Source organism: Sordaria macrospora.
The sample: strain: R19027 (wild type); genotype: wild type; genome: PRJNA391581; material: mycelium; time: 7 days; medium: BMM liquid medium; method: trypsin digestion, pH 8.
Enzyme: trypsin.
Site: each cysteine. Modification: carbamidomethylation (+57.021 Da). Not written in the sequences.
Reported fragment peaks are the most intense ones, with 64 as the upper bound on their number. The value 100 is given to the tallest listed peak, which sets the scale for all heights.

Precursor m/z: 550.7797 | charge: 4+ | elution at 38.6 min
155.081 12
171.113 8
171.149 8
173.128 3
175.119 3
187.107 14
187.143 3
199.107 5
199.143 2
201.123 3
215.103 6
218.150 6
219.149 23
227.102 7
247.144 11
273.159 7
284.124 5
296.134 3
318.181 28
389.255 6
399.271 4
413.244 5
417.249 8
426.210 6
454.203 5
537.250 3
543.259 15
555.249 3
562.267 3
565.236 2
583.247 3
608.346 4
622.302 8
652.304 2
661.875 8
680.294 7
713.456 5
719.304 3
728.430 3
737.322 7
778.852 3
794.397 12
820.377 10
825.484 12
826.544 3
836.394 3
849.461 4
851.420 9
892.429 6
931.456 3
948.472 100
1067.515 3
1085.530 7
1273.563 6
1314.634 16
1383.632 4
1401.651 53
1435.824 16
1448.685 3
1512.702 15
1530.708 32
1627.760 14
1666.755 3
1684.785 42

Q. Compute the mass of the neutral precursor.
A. It comes to 2199.090 Da, via (m/z − 1.00728) × 4.

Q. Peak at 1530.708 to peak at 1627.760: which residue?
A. The observed gap, 97.052, agrees with the residue mass of proline (P), 97.053.

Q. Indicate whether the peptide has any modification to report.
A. No, nothing to report.

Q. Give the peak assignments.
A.
- 948.472: y8
- 1684.785: y16
- 1530.708: y14
- 318.181: b3
- 219.149: int(FV-CO)
- 1314.634: y12
- 1512.702: y14-H2O
- 1627.760: y15
- 155.081: int(GP)
- 794.397: y6
- 247.144: int(FV)
- 851.420: y7
- 417.249: b4
- 171.113: b2
- 622.302: y11^2
- 171.149: int(VV-CO)
- 1085.530: y9
- 227.102: int(PE)
- 426.210: y7^2
- 892.429: y17^2
- 389.255: a4
- 199.107: int(PE-CO)
- 284.124: int(GPE)
- 296.134: int(SAH)
- 562.267: y16^3
- 199.143: int(VV)

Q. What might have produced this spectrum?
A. GLFVVGPESASAHPGPACYRK
Est. probability: 99%

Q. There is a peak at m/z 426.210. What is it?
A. The peak at m/z 426.210 is assigned to y7^2, which represents the last 7 residues (GPACYRK), charge 2+.

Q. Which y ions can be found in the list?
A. y6, y7, y8, y9, y11, y12, y14, y15, y16 and y17.